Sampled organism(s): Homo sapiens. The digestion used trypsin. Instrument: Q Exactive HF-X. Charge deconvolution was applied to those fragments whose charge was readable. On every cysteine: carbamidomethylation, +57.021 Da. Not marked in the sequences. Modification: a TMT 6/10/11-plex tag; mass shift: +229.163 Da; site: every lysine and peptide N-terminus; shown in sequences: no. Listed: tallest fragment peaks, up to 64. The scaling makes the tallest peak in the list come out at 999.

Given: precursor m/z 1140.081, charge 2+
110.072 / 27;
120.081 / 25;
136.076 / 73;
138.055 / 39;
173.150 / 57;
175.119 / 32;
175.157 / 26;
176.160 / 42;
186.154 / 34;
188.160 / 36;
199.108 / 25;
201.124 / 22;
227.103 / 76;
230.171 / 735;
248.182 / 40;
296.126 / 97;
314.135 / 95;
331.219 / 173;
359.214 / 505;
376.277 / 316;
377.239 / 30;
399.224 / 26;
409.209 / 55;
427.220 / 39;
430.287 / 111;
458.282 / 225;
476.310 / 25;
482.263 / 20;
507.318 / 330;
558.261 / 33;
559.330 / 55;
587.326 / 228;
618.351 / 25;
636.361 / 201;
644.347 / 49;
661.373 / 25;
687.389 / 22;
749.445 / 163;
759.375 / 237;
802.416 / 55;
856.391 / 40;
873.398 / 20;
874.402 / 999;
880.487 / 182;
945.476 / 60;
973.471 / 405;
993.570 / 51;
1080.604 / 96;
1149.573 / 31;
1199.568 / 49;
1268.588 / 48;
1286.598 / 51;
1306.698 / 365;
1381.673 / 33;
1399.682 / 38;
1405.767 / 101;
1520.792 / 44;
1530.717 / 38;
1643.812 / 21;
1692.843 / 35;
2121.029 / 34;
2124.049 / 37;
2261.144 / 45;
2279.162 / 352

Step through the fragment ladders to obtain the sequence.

Converting the precursor at m/z 1140.081 (2+) to neutral mass gives 2278.147 Da.

Start at 19.018 (water plus a proton) and follow the y series from the C-terminus:
y1 376.277: +357.259 = K(+229.16)
y2 507.318: +131.041 = M
y3 636.361: +129.043 = E
y4 749.445: +113.084 = L/I
y5 880.487: +131.042 = M
y6 993.570: +113.083 = L/I
y7 1080.604: +87.034 = S
y9 1306.698: +226.094 = possibly E + P (order not shown)
y10 1405.767: +99.069 = V
y11 1520.792: +115.025 = D
y13 1692.843: +172.051 = possibly D + G (order not shown)
How far from the last y ion to MH+? 586.31 = a gap, not read here

Reading the b ions from the N-terminus, with a proton (1.007) as the start:
b1 359.214: +358.207 = E with the terminal +229.16
b2 458.282: +99.068 = V
b3 587.326: +129.044 = E
b4 644.347: +57.021 = G
b5 759.375: +115.028 = D
b6 874.402: +115.027 = D
b7 973.471: +99.069 = V
b9 1199.568: +226.097 = possibly E + P (order not shown)
b10 1286.598: +87.030 = S
b11 1399.682: +113.084 = L/I
b12 1530.717: +131.035 = M
b13 1643.812: +113.095 = L/I
Beyond the last b ion, up to the whole peptide (MH+, less water): 617.33 = a gap, not read here

Partial sequence: EVEGDDV[226.097]SLMLEMK. Leu and Ile weigh the same, so both are written L.

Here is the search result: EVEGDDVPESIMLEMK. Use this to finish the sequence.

The gap of 226.097 is PE, calculated 226.095.
Calculated mass 2278.148 Da; observed 2278.147 Da.

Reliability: high, 99%
Marked peaks: b6 = 874.40 | whole tag = 230.17 | b1 = 359.21 | b7 = 973.47 | y9 = 1306.70 | parent = 2279.16 | y2 = 507.32 | y1 = 376.28 | b5 = 759.38 | b3 = 587.33 | b2 = 458.28 | y3 = 636.36 | y5 = 880.49 | a1 = 331.22 | y4 = 749.45 | a2 = 430.29 | y10 = 1405.77 | internal PES-H2O = 296.13 | y7 = 1080.60 | internal PES = 314.14 | internal PE = 227.10 | a7 = 945.48 | a3 = 559.33 | b10 = 1286.60 | y6 = 993.57 | b9 = 1199.57 | b4 = 644.35 | b10-H2O = 1268.59 | y11 = 1520.79 | b6-H2O = 856.39 | internal PESI = 427.22 | b11 = 1399.68 | b12 = 1530.72 | y13 = 1692.84 | internal PESIM = 558.26 | b11-H2O = 1381.67 | internal PE-CO = 199.11 | y3-H2O = 618.35 | internal SI = 201.12 | b13 = 1643.81